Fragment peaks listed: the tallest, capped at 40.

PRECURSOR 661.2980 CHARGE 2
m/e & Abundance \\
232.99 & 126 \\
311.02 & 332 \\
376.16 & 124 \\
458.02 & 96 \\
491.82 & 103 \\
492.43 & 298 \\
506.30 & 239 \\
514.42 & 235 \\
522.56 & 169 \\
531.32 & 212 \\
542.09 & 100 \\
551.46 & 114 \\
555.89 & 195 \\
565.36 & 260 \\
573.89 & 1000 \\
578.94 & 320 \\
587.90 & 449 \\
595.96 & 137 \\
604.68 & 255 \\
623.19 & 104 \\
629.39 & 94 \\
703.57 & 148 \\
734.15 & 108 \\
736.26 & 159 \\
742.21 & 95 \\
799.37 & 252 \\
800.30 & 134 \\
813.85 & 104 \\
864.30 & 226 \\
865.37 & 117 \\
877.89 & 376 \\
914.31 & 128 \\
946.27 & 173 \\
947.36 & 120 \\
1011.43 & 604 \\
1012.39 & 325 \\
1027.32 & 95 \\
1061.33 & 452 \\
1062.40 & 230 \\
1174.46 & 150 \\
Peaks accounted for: 232.99 = a(2)+; 311.02 = y(2)+; 376.16 = b(3)+; 458.02 = y(3)+; 506.30 = b(8)++; 531.32 = y(8)++; 587.90 = b(9)++; 604.68 = y(9)++; 736.26 = b(6)+; 742.21 = y(5)+; 799.37 = y(6)+; 800.30 = y(6)+ isotope; 864.30 = b(7)+; 865.37 = b(7)+ isotope; 946.27 = y(7)+; 947.36 = y(7)+ isotope; 1011.43 = b(8)+; 1012.39 = b(8)+ isotope; 1061.33 = y(8)+; 1062.40 = y(8)+ isotope; 1174.46 = b(9)+
Putative IDs:
- LFDM[+15.9949]GRQFYE	99%
Formula: C60H84N14O18S | Calculated mass: 1320.5809 Da | Precursor mass error: +0.4 ppm | From protein: Acid phosphatase (pho1, P08091) | Protein positions: 135-144 | Neutral mass: 1320.581 Da | Order not shown by the fragments: none

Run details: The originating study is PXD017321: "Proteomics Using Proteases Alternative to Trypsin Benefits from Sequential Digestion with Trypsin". The biological material was derived from Schizosaccharomyces pombe OY26. The sample: strain: oy26; material: whole cell lysate; extract: in-gel digest with GluC. Proteins were proteolysed with Glu-C. Spectra from LTQ Orbitrap Elite, fragmentation method CID. The fragment scans are low resolution (about ±0.5 m/z).